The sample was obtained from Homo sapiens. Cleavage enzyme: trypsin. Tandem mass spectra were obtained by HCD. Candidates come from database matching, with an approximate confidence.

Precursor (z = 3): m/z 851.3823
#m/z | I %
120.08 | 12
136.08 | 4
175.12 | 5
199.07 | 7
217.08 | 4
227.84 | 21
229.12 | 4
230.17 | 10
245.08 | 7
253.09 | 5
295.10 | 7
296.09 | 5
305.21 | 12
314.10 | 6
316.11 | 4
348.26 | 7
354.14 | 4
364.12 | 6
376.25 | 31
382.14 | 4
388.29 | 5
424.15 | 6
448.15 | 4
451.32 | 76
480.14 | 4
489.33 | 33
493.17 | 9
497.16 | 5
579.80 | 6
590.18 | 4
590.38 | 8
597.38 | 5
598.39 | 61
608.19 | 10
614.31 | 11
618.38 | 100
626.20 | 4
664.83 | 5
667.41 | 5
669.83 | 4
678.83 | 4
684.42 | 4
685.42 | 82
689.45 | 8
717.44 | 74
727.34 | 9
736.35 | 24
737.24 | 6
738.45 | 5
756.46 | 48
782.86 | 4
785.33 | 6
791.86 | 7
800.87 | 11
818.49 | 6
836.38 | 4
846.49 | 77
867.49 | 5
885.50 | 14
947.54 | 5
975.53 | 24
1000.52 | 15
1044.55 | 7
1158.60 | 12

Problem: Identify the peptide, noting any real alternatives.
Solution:
1. (tmtpro)-ALEVEES(ph)NS(ph)EDEASFK(tmtpro) | 0.99

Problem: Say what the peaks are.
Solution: 120.08 (immonium F), 217.08 (int ED-CO), 229.12 (int EV), 245.08 (int ED), 305.21 (tag ion), 316.11 (int DEA), 348.26 (a1), 376.25 (b1), 451.32 (y1), 489.33 (b2), 590.38 (a3), 598.39 (y2), 618.38 (b3), 667.41 (y3-H2O), 685.42 (y3), 689.45 (a4), 717.44 (b4), 738.45 (y4-H2O), 756.46 (y4), 818.49 (a5), 846.49 (b5), 867.49 (y5-H2O), 885.50 (y5), 947.54 (a6), 975.53 (b6), 1000.52 (y6), 1044.55 (b7-H3PO4), 1158.60 (b8-H3PO4)

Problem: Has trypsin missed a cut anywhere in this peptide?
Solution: There are none.

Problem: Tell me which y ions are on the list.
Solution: y1, y2, y3, y4, y5 and y6.